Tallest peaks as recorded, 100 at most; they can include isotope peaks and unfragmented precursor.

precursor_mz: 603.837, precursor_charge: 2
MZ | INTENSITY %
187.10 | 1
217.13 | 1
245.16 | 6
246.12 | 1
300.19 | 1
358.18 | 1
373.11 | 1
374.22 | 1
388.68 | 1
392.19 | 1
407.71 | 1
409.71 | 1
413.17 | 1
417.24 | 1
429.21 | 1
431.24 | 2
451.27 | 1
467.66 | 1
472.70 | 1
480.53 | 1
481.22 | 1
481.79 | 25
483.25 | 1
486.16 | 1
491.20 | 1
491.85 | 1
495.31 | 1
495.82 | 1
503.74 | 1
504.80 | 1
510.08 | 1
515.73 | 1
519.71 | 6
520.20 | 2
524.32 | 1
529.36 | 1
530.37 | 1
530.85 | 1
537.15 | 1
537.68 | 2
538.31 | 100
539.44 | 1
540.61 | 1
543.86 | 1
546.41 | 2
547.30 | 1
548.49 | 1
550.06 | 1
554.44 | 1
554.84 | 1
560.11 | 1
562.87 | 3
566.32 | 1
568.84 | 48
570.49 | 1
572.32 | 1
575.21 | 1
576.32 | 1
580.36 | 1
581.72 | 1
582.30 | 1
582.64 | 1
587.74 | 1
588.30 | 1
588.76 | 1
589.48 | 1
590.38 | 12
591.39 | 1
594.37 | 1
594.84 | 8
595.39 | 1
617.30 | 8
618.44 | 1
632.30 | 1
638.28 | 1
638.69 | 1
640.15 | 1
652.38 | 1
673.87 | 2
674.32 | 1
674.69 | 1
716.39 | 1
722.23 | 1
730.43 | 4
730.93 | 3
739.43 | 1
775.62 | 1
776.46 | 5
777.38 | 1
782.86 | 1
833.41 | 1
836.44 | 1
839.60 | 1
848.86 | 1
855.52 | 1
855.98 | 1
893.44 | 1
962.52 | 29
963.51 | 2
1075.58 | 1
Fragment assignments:
mz,ion
245.16,y2 +LL
617.30,y5 +WGE
590.38,b3 +(tmtpro)-DAV
776.46,b4 +W
962.52,b6 +GE
594.84,precursor-H2O++
591.39,b3 13C
618.44,y5 13C
777.38,b4 13C
963.51,b6 13C
Proposed sequence: (tmtpro)-DAVWGELL - 99%
PTMs: a TMTpro tag on the N-terminus
Chemical formula: C50[13C]7H88N10[15N]2O16
Calculated mass: 1205.6617 Da
Backbone bonds with an ion: 3 of 7
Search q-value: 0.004
Taxon: Streptomyces formicae
Measured neutral mass: 1205.659 Da
Cleavage: one end was not made by the enzyme
Order not fixed by the main ion series: D1-V3, G5-E6

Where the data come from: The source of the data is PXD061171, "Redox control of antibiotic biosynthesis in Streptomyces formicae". Organism of origin: Streptomyces formicae. Sample conditions: material: whole-cell biomass; medium: SFM agar; time: 5 days growth. Protease for the digest: trypsin. Spectra from Orbitrap Eclipse, fragmentation method CID. The fragment scans are low resolution (about ±0.5 m/z).